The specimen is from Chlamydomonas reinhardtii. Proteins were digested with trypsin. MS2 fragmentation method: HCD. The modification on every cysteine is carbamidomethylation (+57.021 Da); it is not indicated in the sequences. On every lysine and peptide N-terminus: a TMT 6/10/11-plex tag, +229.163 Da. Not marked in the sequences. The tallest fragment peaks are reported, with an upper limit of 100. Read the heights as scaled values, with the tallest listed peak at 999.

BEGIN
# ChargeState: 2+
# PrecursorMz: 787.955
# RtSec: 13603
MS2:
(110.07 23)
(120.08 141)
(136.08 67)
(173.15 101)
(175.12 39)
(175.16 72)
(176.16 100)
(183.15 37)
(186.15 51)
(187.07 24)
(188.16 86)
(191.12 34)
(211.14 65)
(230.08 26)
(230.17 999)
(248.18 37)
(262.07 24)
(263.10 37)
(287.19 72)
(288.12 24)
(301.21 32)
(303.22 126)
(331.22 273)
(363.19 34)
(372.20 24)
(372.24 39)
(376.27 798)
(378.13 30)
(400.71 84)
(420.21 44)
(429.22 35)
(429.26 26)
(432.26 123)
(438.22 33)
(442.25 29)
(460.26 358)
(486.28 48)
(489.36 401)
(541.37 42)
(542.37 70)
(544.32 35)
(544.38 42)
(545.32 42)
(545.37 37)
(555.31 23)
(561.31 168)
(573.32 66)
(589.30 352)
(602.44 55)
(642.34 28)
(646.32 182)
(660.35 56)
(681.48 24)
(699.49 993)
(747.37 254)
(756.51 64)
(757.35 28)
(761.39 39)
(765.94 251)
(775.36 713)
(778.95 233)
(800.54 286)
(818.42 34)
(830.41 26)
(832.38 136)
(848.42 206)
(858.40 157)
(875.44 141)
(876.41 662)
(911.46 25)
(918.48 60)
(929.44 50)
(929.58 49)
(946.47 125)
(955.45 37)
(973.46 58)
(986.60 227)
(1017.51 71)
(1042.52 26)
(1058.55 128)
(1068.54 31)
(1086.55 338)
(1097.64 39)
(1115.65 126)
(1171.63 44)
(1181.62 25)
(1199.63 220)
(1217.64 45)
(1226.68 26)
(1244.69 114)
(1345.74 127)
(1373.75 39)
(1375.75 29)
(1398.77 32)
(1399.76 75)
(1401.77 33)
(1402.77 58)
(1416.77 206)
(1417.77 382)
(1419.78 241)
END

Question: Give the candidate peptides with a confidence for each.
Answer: TEEGETPLLK
Chance of being right: 99%

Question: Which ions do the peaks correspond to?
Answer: 376.27 (y1 +K); 489.36 (y2 +L); 602.44 (y3 +L); 699.49 (y4 +P); 800.54 (y5 +T); 929.58 (y6 +E); 986.60 (y7 +G); 1115.65 (y8 +E); 1244.69 (y9 +E); 331.22 (b1 +T); 460.26 (b2 +E); 589.30 (b3 +E); 646.32 (b4 +G); 775.36 (b5 +E); 876.41 (b6 +T); 973.46 (b7 +P); 1086.55 (b8 +L); 1199.63 (b9 +L); 681.48 (y4-18); 1097.64 (y8-18); 1226.68 (y9-18); 442.25 (b2-18); 757.35 (b5-18); 858.40 (b6-18); 955.45 (b7-18); 1068.54 (b8-18); 1181.62 (b9-18); 303.22 (a1); 432.26 (a2); 561.31 (a3); 747.37 (a5); 848.42 (a6); 1058.55 (a8); 1171.63 (a9); 778.95 (precursor-18^2); 183.15 (PL-28 internal); 187.07 (EG internal); 211.14 (PL internal); 288.12 (GET internal); 230.17 (tag ion)
Probably co-isolated: AAGGSSTGGAAFDNY/2 at m/z 787.87, with 372.24 (b2); 429.26 (b3); 486.28 (b4); 573.32 (b5); 660.35 (b6); 761.39 (b7); 818.42 (b8); 875.44 (b9); 946.47 (b10); 1017.51 (b11)